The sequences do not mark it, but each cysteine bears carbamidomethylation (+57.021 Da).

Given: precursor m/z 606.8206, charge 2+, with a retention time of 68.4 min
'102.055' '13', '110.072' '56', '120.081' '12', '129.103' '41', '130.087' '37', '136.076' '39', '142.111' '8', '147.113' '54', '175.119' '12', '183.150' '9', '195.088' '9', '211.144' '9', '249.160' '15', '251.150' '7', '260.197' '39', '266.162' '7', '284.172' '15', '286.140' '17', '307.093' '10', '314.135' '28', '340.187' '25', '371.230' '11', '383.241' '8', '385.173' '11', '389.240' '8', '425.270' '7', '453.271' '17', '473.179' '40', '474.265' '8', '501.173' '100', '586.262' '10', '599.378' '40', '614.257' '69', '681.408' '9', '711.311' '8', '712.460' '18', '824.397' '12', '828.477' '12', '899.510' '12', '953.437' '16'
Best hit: (fo)-YDGHLPIEIK 0.90
Calculated mass: 1211.6186 Da | Error: +6.6 ppm | Intensity explained: 79% | Bond coverage: 7 of 9
Fragment matches:
mz,ion
147.113,y1 +K
260.197,y2 +I
389.240,y3 +E
599.378,y5 +PI
712.460,y6 +L
307.093,b2 +(fo)-YD
501.173,b4 +GH
614.257,b5 +L
711.311,b6 +P
824.397,b7 +I
953.437,b8 +E
129.103,y1-H2O
130.087,y1-NH3
371.230,y3-H2O
473.179,a4
586.262,a5
183.150,int LP-CO
195.088,int GH
211.144,int LP
251.150,int HL
340.187,int PIE
453.271,int LPIE
102.055,immonium E
110.072,immonium H
136.076,immonium Y

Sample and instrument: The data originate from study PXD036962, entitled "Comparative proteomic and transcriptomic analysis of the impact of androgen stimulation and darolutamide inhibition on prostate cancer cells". The sample derives from Homo sapiens. The sample: strain: VCaP; material: prostate cancer cell line. Digested with trypsin. The fragmentation method was HCD, and the measurements were made on Q Exactive Plus.